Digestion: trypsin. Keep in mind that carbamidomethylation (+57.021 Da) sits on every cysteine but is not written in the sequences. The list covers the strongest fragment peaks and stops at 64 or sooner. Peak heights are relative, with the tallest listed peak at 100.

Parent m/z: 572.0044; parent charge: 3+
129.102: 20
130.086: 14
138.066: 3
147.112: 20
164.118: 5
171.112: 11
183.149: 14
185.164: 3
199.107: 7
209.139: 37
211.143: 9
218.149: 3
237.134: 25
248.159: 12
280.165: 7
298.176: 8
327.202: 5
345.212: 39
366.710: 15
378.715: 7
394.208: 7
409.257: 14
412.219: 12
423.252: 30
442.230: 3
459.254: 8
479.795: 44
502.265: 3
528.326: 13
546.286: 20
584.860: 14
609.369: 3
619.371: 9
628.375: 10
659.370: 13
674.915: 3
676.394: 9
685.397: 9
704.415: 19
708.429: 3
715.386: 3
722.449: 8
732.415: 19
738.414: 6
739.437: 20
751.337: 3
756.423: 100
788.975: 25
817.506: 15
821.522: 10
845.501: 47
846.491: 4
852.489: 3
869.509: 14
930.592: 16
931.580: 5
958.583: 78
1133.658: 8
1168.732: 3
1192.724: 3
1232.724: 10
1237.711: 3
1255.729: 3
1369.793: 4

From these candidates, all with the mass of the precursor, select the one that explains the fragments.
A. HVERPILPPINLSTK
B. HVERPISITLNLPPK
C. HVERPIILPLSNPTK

C, which is HVERPIILPLSNPTK.

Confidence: 0.99
Marked peaks:
- y1-H2O+, 129.102
- y1-NH3+, 130.086
- y1+, 147.112
- PT-CO internal, 171.112
- PI-CO internal, 183.149
- PT internal, 199.107
- a2+, 209.139
- PI internal, 211.143
- b2+, 237.134
- y2+, 248.159
- PLS-H2O internal, 280.165
- PLS internal, 298.176
- y3-H2O+, 327.202
- y3+, 345.212
- b6++, 366.710
- y7++, 378.715
- PLSN internal, 412.219
- b7++, 423.252
- y4-NH3+, 442.230
- y4+, 459.254
- b8++, 479.795
- b9++, 528.326
- y5+, 546.286
- b10++, 584.860
- b11-H2O++, 619.371
- b11++, 628.375
- y6+, 659.370
- y12++, 674.915
- b12-H2O++, 676.394
- b12++, 685.397
- a6+, 704.415
- b6-NH3+, 715.386
- b6+, 732.415
- y7-H2O+, 738.414
- y13++, 739.437
- y7+, 756.423
- y14++, 788.975
- a7+, 817.506
- b7+, 845.501
- y8-NH3+, 852.489
- y8+, 869.509
- b8+, 958.583
- y11+, 1192.724
- b12+, 1369.793